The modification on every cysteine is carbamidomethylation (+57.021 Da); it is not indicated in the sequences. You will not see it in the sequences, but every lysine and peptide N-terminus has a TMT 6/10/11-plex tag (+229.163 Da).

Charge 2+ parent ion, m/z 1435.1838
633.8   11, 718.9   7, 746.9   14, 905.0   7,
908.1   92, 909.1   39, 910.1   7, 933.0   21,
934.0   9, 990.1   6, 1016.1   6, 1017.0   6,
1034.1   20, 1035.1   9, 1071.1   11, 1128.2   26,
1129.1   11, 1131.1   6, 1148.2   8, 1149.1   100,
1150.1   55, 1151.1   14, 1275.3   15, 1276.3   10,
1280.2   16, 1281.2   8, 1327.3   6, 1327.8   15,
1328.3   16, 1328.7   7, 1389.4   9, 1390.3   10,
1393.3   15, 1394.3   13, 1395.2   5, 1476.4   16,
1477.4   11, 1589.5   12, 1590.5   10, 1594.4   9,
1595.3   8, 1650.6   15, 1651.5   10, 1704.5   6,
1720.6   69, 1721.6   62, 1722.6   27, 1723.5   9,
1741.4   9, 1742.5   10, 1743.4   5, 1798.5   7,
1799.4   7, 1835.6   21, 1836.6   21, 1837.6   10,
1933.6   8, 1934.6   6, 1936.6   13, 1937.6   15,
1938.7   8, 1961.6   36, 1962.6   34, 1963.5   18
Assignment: N[+0.9840]ECLWTDMLSNFGYPGYQSK (0.95)
Precursor error: +0.9 ppm
Intensity explained: 81%
Source protein: Metalloproteinase inhibitor 3 (TIMP3, P35625)
Organism: Homo sapiens
Precursor neutral mass: 2868.353 Da
What each peak is: 908.1 -> y6+; 1071.1 -> y7+; 1128.2 -> y8+; 1275.3 -> y9+; 1389.4 -> y10+; 1476.4 -> y11+; 1589.5 -> y12+; 1720.6 -> y13+; 1835.6 -> y14+; 1936.6 -> y15+; 633.8 -> b3+; 746.9 -> b4+; 933.0 -> b5+; 1034.1 -> b6+; 1149.1 -> b7+; 1280.2 -> b8+; 1393.3 -> b9+; 1594.4 -> b11+; 1741.4 -> b12+; 1798.5 -> b13+; 1961.6 -> b14+; 1016.1 -> b6-H2O+; 1131.1 -> b7-H2O+; 718.9 -> a4+; 905.0 -> a5+; 1933.6 -> a14+; 909.1 -> y6+ 13C; 934.0 -> b5+ 13C; 1035.1 -> b6+ 13C; 1129.1 -> y8+ 13C; 1150.1 -> b7+ 13C; 1276.3 -> y9+ 13C; 1281.2 -> b8+ 13C; 1394.3 -> b9+ 13C; 1477.4 -> y11+ 13C; 1590.5 -> y12+ 13C; 1595.3 -> b11+ 13C; 1721.6 -> y13+ 13C; 1742.5 -> b12+ 13C; 1799.4 -> b13+ 13C; 1836.6 -> y14+ 13C; 1937.6 -> y15+ 13C; 1962.6 -> b14+ 13C

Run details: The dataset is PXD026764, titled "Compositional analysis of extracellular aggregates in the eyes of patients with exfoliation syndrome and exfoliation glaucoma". The sample was prepared from Homo sapiens. Conditions of this sample: material: lens capsule; fraction: 29% acetonitrile elution step. Digestion protease: trypsin. The measurements used Orbitrap Fusion as the mass spectrometer and CID for fragmentation. Low-resolution MS/MS; allow 0.5 m/z on fragment masses.